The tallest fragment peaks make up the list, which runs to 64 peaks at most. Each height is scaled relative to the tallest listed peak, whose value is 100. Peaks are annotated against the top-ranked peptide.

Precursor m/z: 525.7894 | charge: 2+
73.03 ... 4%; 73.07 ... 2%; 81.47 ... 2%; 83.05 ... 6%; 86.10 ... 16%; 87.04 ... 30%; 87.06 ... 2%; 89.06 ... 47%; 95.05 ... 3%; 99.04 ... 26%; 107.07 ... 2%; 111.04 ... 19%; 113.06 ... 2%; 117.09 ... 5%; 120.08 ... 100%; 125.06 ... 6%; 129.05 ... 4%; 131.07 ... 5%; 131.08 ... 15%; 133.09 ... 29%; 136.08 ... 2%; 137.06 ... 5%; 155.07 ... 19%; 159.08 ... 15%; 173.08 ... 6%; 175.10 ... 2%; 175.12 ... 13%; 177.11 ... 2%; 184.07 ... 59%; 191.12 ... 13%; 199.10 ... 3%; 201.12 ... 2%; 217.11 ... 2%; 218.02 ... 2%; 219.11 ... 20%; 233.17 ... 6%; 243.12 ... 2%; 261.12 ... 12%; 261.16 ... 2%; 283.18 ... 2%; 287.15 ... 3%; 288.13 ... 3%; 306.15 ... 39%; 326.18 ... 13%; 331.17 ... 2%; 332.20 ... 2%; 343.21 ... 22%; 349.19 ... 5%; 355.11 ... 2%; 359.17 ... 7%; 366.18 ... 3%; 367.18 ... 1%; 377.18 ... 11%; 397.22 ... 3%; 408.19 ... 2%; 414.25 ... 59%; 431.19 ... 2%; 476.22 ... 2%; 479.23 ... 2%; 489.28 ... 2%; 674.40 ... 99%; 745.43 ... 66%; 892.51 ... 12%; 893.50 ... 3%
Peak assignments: 175.12: y1 +R | 343.21: y3 +PA | 414.25: y4 +A | 674.40: y6 +FL | 745.43: y7 +A | 892.51: y8 +F | 159.08: b2 +SA | 306.15: b3 +F | 377.18: b4 +A | 326.18: y3-NH3 | 397.22: y4-NH3 | 288.13: b3-H2O | 359.17: b4-H2O | 131.08: a2 | 349.19: a4 | 191.12: int. AF-CO | 219.11: int. AF | 233.17: int. FL-CO | 261.16: int. FL | 332.20: int. AFL | 366.18: int. FAF | 86.10: Imm-L/I | 120.08: Imm-F
Possible peptides:
  SAFAFLAPAR: 95%
Modified residues: none
Elemental formula: C50H75N13O12
Monoisotopic mass: 1049.5658 Da
Mass error: -1.5 ppm
Bond coverage: 6 of 9
From protein: Solute carrier family 23 member 2 (SLC23A2, Q9UGH3)
Residues: 168-177
Measured neutral mass: 1049.564 Da
Order not fixed by the main ion series: S1-A2, F5-L6, P8-A9

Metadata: The sample material stems from Homo sapiens. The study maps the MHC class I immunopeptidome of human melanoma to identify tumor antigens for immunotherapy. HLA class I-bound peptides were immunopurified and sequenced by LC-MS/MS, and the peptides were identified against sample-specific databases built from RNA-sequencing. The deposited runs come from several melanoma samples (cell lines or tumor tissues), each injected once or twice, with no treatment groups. Recorded for this sample: extract: MHC class I immunoprecipitated peptides. Data were acquired on peptides that had not been treated with a protease. These spectra were measured on orbitrap.